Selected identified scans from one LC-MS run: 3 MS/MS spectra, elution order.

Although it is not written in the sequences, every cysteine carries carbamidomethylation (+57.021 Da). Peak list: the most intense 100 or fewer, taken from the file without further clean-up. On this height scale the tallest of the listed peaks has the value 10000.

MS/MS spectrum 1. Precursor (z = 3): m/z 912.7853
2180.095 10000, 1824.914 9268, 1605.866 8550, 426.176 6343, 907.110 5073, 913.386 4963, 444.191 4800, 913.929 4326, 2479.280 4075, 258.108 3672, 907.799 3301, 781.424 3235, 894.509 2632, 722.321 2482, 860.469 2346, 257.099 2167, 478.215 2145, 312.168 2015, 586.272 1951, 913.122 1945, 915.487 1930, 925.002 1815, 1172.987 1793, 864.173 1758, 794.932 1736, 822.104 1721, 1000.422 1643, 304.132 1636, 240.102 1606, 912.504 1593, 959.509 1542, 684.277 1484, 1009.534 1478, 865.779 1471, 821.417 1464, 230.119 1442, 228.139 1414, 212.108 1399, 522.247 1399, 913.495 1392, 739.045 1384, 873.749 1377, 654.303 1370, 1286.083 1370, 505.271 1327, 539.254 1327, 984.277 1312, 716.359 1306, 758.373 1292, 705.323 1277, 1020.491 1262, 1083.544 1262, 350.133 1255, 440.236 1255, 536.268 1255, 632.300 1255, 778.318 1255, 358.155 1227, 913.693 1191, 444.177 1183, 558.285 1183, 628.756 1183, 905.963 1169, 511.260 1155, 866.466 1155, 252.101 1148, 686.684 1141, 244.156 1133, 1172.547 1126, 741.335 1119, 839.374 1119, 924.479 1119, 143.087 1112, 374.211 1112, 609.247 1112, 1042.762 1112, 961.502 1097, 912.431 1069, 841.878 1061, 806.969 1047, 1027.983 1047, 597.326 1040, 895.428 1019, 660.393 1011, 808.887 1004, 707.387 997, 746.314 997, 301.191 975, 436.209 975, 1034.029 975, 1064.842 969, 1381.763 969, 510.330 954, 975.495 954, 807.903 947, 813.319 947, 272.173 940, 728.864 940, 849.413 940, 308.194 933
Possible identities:
#1 EQWLNSMEIPEKLEDLEVIQHR [very likely]
Matched peaks:
212.108,y3-NH3++
240.102,b2-H2O
258.108,b2
426.176,b3-H2O
440.236,y3
444.191,b3
505.271,y8++
539.254,b4-H2O
597.326,internal-PEKLE
741.335,b6-NH3
781.424,y6
794.932,y13-NH3++
894.509,y7
907.110,precursor-NH3+++
915.487,y15-H2O++
924.479,y15++
1000.422,b8-H2O
1009.534,y8
1083.544,b18-H2O++
1605.866,y13
2180.095,y18
2479.280,y20

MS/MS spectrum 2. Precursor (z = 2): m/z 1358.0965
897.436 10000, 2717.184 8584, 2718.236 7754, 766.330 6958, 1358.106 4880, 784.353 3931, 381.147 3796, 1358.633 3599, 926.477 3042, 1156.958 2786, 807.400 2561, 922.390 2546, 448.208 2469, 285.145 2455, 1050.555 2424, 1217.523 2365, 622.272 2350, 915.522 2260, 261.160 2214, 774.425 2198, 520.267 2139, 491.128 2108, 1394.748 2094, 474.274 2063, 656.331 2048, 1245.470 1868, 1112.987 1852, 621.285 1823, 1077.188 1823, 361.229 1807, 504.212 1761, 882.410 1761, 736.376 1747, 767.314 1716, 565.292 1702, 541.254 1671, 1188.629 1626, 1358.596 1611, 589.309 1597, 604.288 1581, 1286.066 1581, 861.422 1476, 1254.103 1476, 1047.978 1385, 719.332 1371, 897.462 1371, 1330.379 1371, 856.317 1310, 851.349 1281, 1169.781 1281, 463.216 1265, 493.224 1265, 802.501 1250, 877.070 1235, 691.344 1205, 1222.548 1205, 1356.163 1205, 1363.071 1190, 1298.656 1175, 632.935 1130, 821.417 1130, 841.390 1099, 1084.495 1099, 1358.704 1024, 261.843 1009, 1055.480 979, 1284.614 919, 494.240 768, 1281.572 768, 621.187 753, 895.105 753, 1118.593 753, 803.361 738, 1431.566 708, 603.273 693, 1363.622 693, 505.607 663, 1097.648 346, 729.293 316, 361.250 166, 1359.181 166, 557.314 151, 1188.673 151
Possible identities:
#1 YTDLQYIGEGAYGMVCSAFDNVNK [very likely]
Matched peaks:
261.160,y2
474.274,y4
493.224,b4
603.273,b5-H2O
621.285,b5
719.332,y6-NH3
736.376,y6
766.330,b6-H2O
767.314,b6-NH3
784.353,b6
807.400,y7
897.436,b7
1047.978,y19++
1217.523,y22-NH3++
1358.106,precursor++
1358.596,precursor++ 13C

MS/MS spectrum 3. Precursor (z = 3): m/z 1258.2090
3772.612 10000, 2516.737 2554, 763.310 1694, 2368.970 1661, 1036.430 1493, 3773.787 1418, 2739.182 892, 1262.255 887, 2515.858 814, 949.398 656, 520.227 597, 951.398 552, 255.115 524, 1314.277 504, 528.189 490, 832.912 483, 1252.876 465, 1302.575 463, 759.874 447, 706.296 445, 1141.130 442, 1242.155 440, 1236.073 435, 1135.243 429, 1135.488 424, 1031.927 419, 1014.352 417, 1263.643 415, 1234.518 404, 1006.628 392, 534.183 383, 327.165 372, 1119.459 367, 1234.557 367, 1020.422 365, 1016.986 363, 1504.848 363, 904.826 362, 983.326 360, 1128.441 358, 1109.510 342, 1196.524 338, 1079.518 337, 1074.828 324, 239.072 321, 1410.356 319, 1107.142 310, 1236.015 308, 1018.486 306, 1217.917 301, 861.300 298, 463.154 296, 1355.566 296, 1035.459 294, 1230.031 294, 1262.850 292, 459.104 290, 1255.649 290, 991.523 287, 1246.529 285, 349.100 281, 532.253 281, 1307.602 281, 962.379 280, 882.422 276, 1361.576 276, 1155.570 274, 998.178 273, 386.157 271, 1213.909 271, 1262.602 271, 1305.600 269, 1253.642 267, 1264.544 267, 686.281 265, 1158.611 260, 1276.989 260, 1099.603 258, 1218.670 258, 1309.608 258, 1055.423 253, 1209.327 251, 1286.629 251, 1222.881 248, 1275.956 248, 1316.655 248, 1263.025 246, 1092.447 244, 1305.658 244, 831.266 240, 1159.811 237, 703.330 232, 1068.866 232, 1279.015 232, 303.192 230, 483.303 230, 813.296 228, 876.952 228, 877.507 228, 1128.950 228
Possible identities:
#1 DACEGDSGGPMMTLFHDTWFLVGLVSWGEGCGQR [very likely]
Matched peaks:
520.227,y4
706.296,y6
763.310,y7
831.266,b9-H2O
832.912,y15++
949.398,y8
1036.430,y9
1119.459,b20-H2O++
1128.441,b20++
1128.950,b20++ 13C
1135.488,y10
1234.518,b22++
1263.025,b23++
1305.600,y12
2368.970,b21
3772.612,precursor

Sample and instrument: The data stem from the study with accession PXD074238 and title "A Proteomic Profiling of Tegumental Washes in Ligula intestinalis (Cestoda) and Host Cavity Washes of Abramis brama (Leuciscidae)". The sample: extract: PBS wash with protease inhibitors. enzyme=trypsin. Instrument of acquisition: timsTOF Pro.